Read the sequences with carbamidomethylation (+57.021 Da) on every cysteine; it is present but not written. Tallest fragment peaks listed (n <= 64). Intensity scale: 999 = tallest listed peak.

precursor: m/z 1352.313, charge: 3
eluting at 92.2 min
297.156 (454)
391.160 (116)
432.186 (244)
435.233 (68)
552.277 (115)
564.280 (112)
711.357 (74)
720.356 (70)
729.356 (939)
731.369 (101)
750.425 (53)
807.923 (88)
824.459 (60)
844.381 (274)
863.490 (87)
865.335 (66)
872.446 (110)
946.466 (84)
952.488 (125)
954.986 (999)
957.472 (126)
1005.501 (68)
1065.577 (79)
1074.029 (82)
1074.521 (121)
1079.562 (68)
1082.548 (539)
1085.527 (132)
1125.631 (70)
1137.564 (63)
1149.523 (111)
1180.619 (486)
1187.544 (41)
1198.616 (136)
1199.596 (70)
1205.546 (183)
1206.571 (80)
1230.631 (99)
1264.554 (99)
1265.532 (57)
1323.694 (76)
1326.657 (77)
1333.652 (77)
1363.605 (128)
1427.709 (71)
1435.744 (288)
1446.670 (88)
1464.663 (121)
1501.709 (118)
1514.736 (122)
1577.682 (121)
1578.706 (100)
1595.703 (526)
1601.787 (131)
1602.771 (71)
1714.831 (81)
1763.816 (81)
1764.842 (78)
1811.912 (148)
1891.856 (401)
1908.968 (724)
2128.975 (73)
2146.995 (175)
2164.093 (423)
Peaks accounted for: 297.16 [int. PAQ] | 391.16 [b3+] | 432.19 [y3+] | 435.23 [int. PSLH] | 552.28 [int. PAQPGT] | 564.28 [int. PSLHE] | 711.36 [y6-H2O+] | 729.36 [y6+] | 844.38 [y7+] | 865.34 [b7+] | 946.47 [y17-NH3++] | 954.99 [y17++] | 957.47 [y8+] | 1005.50 [y18++] | 1074.03 [y20-NH3++] | 1082.55 [y20++] | 1085.53 [y9+] | 1137.56 [y21-H2O++] | 1149.52 [b10+] | 1180.62 [y10-H2O+] | 1198.62 [y10+] | 1230.63 [y23++] | 1264.55 [b11+] | 1326.66 [y11+] | 1363.61 [b12+] | 1427.71 [y12+] | 1446.67 [b13-H2O+] | 1464.66 [b13+] | 1514.74 [y13+] | 1577.68 [b14-H2O+] | 1595.70 [b14+] | 1601.79 [y14+] | 1763.82 [b16+] | 1811.91 [y16+] | 1891.86 [b17+] | 1908.97 [y17+] | 2128.98 [b20-H2O+] | 2147.00 [b20+] | 2164.09 [y20+]
Best candidate: FDQPDDFKGVN[Deamidated]VTMPAQPGTPPLSSTQLQIDPSLHEF
Reliability: firm, 99%
Modifications: deamidation on N11
Formula: C181H272N44O60S
Calculated mass: 4053.9306 Da
Backbone bonds with an ion: 22 of 36
Protein match: Basement membrane-specific heparan sulfate proteoglycan core protein (HSPG2, P98160)
Position in protein: 544-580
Species: Homo sapiens
Residues the ladder does not order: F1-Q3, P4-F7, K8-V10, P15-A16, P18-G19, P22-L23, P32-L34, H35-F37

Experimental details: Sample species: Homo sapiens. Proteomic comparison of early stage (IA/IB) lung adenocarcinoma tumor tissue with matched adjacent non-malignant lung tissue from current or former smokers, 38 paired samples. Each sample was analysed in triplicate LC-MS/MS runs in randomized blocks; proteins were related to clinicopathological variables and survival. The sample: material: lung tissue; clinical group: adjacent non-malignant lung tissue; method: nanoLC-MS/MS, Q Exactive Plus, data-dependent, label-free. Method used for fragmentation: HCD.